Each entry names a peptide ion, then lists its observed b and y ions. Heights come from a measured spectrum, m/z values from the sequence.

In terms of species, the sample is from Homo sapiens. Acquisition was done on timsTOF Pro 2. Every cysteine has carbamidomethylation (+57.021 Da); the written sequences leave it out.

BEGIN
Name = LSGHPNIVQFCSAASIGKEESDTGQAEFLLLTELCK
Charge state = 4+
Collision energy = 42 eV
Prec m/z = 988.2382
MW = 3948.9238
549.270; 1000 "y4+"
568.823; 702 "y9++"
650.318; 481 "y5+"
719.383; 520 "b7+"
761.403; 458 "y13++"
763.402; 448 "y6+"
785.378; 785 "b15++"
818.452; 514 "b8+"
841.920; 486 "b16++"
876.486; 707 "y7+"
934.478; 343 "b18++"
977.477; 475 "y17++"
989.570; 486 "y8+"
1134.557; 497 "y20++"
1136.638; 542 "y9+"
1164.550; 481 "b22++"
1243.584; 492 "b24++"
1265.681; 199 "y10+"
1307.614; 630 "b25++"
1482.716; 558 "b14+"
END

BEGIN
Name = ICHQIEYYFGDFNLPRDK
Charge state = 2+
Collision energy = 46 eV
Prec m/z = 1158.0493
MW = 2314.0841
411.181; 963 "b3+"
515.294; 1000 "y4+"
539.240; 872 "b4+"
652.324; 743 "b5+"
889.489; 569 "y7+"
944.429; 578 "b7+"
1371.669; 431 "y11+"
1426.610; 367 "b11+"
END

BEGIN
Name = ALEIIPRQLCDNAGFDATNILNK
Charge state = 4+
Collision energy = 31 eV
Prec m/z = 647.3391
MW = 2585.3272
374.240; 965 "y3+"
427.255; 586 "b4+"
601.367; 483 "y5+"
702.414; 586 "y6+"
773.452; 405 "y7+"
776.401; 793 "b14++"
888.479; 448 "y8+"
1024.005; 1000 "y18++"
1092.568; 440 "y10+"
END

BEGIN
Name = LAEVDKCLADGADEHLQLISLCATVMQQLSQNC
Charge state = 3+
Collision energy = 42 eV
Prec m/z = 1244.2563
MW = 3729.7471
508.182; 454 "y4+"
586.784; 46 "b11++"
621.266; 392 "y5+"
929.476; 227 "b8+"
1000.513; 541 "b9+"
1008.424; 448 "y8+"
1046.523; 314 "b19++"
1226.596; 443 "b22++"
1243.599; 206 "b12+"
1244.585; 1000 "y21++"
1279.577; 211 "y11+"
1312.638; 490 "b24++"
1358.626; 417 "b13+"
1362.173; 289 "b25++"
1552.692; 283 "y13+"
END

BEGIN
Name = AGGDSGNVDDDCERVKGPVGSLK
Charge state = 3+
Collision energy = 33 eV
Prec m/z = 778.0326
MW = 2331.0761
388.146; 462 "b5+"
445.168; 342 "b6+"
657.393; 430 "y7+"
658.279; 424 "b8+"
665.369; 880 "y12++"
722.882; 652 "y13++"
838.352; 519 "b16++"
887.444; 696 "y16++"
888.333; 329 "b10+"
944.465; 690 "y17++"
972.976; 120 "y18++"
1016.492; 924 "y19++"
1131.027; 1000 "y22++"
END

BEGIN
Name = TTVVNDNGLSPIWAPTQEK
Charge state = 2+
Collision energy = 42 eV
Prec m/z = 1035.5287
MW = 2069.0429
505.262; 700 "y4+"
602.314; 773 "y5+"
673.352; 627 "y6+"
801.374; 664 "b8+"
859.431; 1000 "y7+"
914.458; 591 "b9+"
972.515; 609 "y8+"
1069.568; 700 "y9+"
1211.627; 800 "b12+"
1269.684; 791 "y11+"
END

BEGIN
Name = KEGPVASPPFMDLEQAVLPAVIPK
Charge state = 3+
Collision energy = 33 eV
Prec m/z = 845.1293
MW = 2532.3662
357.250; 768 "y3+"
624.408; 408 "y6+"
669.357; 792 "b7+"
685.345; 512 "b13++"
696.909; 72 "y13++"
737.492; 632 "y7+"
749.866; 848 "b14++"
813.895; 872 "b15++"
836.560; 1000 "y8+"
849.414; 552 "b16++"
898.948; 664 "b17++"
907.598; 792 "y9+"
955.490; 960 "b18++"
1035.656; 648 "y10+"
1089.069; 760 "b21++"
1145.611; 992 "b22++"
1164.699; 336 "y11+"
END

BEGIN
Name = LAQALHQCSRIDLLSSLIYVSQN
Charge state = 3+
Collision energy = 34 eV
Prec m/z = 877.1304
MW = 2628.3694
261.119; 436 "y2+"
348.151; 619 "y3+"
447.220; 712 "y4+"
497.308; 397 "b5+"
610.283; 397 "y5+"
634.367; 335 "b6+"
753.896; 440 "b13++"
762.426; 269 "b7+"
810.438; 214 "b14++"
836.451; 292 "y7+"
853.954; 397 "b15++"
854.467; 343 "y15++"
897.470; 296 "b16++"
922.456; 315 "b8+"
923.483; 401 "y8+"
954.012; 370 "b17++"
1010.554; 813 "b18++"
1092.086; 315 "b19++"
1141.620; 1000 "b20++"
1185.136; 405 "b21++"
1249.165; 288 "b22++"
1258.650; 222 "y22++"
END

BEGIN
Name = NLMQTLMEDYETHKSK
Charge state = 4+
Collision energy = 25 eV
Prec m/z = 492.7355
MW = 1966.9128
487.233; 522 "b4+"
504.243; 133 "y8++"
568.765; 645 "y9++"
588.281; 483 "b5+"
600.346; 250 "y5+"
634.285; 1000 "y10++"
701.365; 544 "b6+"
729.389; 350 "y6+"
1007.479; 278 "y8+"
1136.522; 333 "y9+"
END